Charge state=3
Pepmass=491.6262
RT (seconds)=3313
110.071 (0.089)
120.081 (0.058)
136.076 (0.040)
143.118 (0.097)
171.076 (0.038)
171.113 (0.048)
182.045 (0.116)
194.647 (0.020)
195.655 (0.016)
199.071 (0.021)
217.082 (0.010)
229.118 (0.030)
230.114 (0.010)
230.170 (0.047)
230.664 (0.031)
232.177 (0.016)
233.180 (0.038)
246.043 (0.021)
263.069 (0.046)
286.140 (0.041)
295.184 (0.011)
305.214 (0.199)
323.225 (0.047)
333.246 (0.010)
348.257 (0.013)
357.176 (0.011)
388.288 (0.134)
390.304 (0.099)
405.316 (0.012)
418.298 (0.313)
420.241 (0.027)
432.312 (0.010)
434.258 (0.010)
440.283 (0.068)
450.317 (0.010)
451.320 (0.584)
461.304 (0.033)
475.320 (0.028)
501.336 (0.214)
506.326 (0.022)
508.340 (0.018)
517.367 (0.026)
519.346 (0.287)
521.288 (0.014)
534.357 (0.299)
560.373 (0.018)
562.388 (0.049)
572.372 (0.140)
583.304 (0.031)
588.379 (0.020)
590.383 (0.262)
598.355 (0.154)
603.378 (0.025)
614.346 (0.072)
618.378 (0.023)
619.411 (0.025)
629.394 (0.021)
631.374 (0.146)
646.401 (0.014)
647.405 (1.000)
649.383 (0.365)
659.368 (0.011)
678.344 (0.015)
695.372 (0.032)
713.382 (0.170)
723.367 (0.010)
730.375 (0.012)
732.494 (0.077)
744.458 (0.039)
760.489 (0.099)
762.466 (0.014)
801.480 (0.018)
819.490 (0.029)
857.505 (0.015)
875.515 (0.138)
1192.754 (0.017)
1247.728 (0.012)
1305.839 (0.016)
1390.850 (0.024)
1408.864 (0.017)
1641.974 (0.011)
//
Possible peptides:
- [TMTpro]-ITAGLDM[Oxidation]K[TMTpro]: firm, 99%
Calculated mass: 1471.8565 Da
Intensity explained: 75%
Backbone bonds with an ion: 7 of 7
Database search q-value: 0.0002
From protein: T-complex protein 1 subunit beta (Cct2, Q5XIM9)
Location: 474-481
Precursor neutral mass: 1471.857 Da
Order not shown by the fragments: none
Matched peaks:
ion	m/z
int. GL-CO	143.118
int. GL	171.113
int. LD	229.118
int. TAG	230.114
int. DM[Oxidation]	263.069
int. GLD	286.140
tag ion	305.214
int. AGLD	357.176
a1	390.304
b1	418.298
y1	451.320
b2-H2O	501.336
b2	519.346
y2-CH4SO	534.357
a3	562.388
b3-H2O	572.372
b3	590.383
y2	598.355
a4	619.411
b4-H2O	629.394
b4	647.405
y3-CH4SO	649.383
y3-H2O	695.372
y3	713.382
a5	732.494
b5	760.489
y4-CH4SO	762.466
y5-CH4SO	819.490
b6-H2O	857.505
b6	875.515

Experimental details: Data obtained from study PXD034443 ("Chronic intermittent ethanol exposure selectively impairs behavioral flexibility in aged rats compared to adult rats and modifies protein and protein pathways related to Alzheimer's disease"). Material from Rattus norvegicus was analysed. The protease used was trypsin. Acquired on Q Exactive HF.